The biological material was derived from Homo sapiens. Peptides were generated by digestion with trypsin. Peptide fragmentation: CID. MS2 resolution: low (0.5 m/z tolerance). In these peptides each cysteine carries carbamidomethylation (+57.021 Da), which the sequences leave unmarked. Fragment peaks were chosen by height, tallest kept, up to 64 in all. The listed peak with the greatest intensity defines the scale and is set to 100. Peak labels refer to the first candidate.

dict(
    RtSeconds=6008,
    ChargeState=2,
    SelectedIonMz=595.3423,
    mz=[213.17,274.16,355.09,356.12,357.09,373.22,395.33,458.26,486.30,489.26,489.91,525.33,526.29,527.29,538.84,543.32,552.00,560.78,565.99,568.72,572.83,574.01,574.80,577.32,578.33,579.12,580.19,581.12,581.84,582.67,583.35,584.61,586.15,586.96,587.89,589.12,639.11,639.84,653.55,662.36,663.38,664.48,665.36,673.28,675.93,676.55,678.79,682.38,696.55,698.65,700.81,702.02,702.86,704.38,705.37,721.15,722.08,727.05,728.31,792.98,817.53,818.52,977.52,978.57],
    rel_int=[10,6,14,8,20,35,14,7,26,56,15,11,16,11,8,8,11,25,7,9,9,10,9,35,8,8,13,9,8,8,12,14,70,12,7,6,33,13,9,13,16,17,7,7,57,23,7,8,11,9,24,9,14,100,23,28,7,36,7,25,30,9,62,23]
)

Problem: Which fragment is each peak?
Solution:
213.17 b(2)
373.22 b(3)
458.26 a(4)
486.30 b(4)
489.26 y(8)^2
538.84 y(9)^2
583.35 b(5)
586.15 p-18^2
664.48 b(6)-18
665.36 b(6)-18 13C
682.38 b(6)
704.38 y(6)
705.37 y(6) 13C
817.53 y(7)
818.52 y(7) 13C
977.52 y(8)
978.57 y(8) 13C

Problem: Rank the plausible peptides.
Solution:
1) LVCLPVFVSR | 99%